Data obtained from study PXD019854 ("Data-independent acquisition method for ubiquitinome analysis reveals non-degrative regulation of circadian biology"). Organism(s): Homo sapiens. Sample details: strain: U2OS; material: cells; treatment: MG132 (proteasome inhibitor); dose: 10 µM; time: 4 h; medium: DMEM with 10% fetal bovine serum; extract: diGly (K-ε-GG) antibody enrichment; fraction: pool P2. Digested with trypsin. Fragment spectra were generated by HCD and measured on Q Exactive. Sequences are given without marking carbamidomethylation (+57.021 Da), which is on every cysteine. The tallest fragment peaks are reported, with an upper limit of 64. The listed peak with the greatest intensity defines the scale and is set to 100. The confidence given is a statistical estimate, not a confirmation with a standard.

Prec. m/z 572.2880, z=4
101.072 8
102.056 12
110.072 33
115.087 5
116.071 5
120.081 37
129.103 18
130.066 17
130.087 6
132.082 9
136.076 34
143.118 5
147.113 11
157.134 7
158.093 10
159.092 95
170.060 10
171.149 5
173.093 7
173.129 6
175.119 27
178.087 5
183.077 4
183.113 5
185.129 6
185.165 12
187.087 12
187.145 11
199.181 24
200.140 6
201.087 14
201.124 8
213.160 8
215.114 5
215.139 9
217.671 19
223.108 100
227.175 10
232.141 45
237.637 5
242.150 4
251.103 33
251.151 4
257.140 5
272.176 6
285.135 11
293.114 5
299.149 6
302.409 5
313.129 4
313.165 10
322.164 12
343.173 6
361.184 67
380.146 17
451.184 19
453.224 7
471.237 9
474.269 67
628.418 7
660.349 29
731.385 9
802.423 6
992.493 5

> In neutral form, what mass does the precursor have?
Neutral mass = 4 × (m/z − 1.00728) = 2285.123 Da.

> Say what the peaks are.
175.119  y1
232.141  y2
361.184  y3
474.269  y4
237.637  y4++
660.349  y5
731.385  y6
802.423  y7
251.103  b2
380.146  b3
451.184  b4
158.093  y1-NH3
215.114  y2-NH3
343.173  y3-H2O
322.164  y5-NH3++
223.108  a2
157.134  int. AI-CO
173.093  int. EA-CO
183.077  int. EA-H2O
185.129  int. AI
201.087  int. EA
293.114  int. YE
101.072  immonium Q
102.056  immonium E
110.072  immonium H
136.076  immonium Y
159.092  immonium W

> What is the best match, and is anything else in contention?
SYEAIAK(+114.04)HNQVEAAWLEGR
Confidence in the match: high

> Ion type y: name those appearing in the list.
y1, y2, y3, y4, y5, y6 and y7.

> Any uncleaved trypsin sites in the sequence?
Zero.